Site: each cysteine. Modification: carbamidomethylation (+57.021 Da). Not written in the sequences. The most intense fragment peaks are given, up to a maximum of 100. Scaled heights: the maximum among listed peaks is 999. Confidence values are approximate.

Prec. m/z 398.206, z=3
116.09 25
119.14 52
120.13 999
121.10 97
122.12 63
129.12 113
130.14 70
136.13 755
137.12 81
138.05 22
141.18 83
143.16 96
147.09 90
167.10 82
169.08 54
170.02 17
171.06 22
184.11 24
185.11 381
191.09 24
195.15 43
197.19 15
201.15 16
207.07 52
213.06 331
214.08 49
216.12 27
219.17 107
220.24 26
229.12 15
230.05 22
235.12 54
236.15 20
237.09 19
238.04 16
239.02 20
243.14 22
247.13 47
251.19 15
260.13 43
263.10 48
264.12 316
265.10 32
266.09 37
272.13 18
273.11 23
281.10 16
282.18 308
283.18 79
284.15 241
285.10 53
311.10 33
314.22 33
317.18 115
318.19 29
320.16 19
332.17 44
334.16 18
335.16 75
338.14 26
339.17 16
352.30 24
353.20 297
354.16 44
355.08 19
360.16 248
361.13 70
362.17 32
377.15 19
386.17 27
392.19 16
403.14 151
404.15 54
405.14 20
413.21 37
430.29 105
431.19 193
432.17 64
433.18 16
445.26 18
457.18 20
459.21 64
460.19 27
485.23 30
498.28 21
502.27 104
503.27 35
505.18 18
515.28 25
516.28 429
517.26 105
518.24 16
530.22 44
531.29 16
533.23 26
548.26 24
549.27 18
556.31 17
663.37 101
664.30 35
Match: APDFVFYAPR(+10.01)
ID confidence: 99%
Alternatives: nothing close
Mods: a heavy SILAC label on R10; Monoisotopic mass: 1191.5952 Da; Explained intensity: 55%; Order not fixed by the main ion series: A1-P2
Assigned peaks:
  185.11 y1
  282.18 y2
  353.20 y3
  516.28 y4
  663.37 y5
  169.08 b2
  284.15 b3
  431.19 b4
  530.22 b5
  167.10 y1-H2O
  264.12 y2-H2O
  413.21 b4-H2O
  141.18 a2
  120.13 immonium F
  136.13 immonium Y
  354.16 y3 13C
  432.17 b4 13C
  517.26 y4 13C
  531.29 b5 13C
  664.30 y5 13C

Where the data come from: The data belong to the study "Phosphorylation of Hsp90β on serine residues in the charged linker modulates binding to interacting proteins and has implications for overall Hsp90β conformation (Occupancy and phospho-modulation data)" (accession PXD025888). Sample source (organism): Homo sapiens. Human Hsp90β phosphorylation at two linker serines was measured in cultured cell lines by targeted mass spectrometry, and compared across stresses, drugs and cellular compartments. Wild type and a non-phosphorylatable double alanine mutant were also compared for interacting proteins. Data acquired on Orbitrap Fusion. The fragment scans are low resolution (about ±0.5 m/z).